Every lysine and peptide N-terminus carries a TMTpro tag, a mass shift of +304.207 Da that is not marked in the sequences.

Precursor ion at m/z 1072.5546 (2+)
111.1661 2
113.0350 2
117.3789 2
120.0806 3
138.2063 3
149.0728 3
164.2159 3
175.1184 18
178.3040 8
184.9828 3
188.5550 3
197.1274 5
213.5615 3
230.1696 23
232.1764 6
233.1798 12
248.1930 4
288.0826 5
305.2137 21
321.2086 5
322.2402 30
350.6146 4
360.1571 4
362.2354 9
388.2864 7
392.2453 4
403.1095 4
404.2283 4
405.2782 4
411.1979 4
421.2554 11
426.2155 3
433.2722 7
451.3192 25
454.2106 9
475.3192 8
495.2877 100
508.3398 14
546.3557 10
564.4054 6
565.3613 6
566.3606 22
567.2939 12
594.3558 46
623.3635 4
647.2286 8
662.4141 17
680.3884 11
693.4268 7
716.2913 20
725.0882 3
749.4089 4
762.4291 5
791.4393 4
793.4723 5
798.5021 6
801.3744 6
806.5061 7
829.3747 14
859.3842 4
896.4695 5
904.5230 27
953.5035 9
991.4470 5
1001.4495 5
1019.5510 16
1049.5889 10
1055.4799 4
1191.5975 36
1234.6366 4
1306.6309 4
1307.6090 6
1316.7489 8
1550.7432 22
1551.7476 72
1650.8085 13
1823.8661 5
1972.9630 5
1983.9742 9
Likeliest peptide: W[Trp->Kynurenin]VPFDGDDIQLEFVR, probability 0.90
Mods: oxidation to kynurenine on W1
Molecular formula: C93[13C]7H147N21[15N]2O29
Theoretical neutral mass: 2143.0911 Da
Precursor error: +1.7 ppm
Share of listed intensity explained: 42%
Species: Mus musculus
Observed mass: 2143.095 Da
Peak identities:
- y(1), 175.1184
- y(3), 421.2554
- y(6), 791.4393
- y(7), 904.5230
- y(8), 1019.5510
- y(10), 1191.5975
- y(11), 1306.6309
- y(13), 1550.7432
- b(1), 495.2877
- b(2), 594.3558
- b(5), 953.5035
- y(3)-17, 404.2283
- a(2), 566.3606
- int. DGD, 288.0826
- int. PFD, 360.1571
- int. DGDD, 403.1095
- int. PFDGDD, 647.2286
- F immonium, 120.0806
- tag ion, 305.2137

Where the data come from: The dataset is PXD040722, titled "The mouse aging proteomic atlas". The sample originates from Mus musculus. Proteolysis: trypsin. The peptides were measured on Orbitrap Fusion Lumos.